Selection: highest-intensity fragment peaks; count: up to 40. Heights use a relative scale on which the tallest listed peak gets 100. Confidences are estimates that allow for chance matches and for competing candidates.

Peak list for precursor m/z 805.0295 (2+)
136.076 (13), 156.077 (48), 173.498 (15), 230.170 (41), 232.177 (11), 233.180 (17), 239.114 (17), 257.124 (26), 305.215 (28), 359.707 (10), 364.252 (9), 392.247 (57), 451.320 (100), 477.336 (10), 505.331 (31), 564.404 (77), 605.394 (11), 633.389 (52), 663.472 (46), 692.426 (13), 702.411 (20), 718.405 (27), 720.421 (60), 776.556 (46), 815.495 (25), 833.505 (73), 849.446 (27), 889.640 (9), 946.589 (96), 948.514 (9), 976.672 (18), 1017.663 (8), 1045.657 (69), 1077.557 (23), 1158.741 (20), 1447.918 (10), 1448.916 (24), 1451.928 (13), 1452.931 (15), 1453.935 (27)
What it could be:
1) [TMTpro]-SLQSILVIK[TMTpro] (0.99)
Modified residues: a TMTpro tag on the N-terminus and a TMTpro tag on K9 | Molecular formula: C62[13C]14H135N13[15N]4O19 | Error: -1.7 ppm | Cleavages seen: 8 of 8 | From protein: Ran-binding protein 6 (Ranbp6, D4A634) | Protein positions: 496-504 | Residues the ladder does not order: none
Matched peaks: 451.320: y1, 946.589: b6, 564.404: y2, 833.505: b5, 1045.657: b7, 720.421: b4, 392.247: b1, 633.389: b3, 663.472: y3, 776.556: y4, 505.331: b2, 305.215: whole tag, 815.495: b5-H2O, 1158.741: b8, 702.411: b4-H2O, 976.672: y6, 692.426: a4, 605.394: a3, 477.336: a2, 364.252: a1, 889.640: y5, 1017.663: a7

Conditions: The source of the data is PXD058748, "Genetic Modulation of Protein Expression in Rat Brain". Source organism: Rattus norvegicus. Sample conditions: material: whole brain. Digest: trypsin. The fragmentation method was HCD, and the measurements were made on Orbitrap Fusion.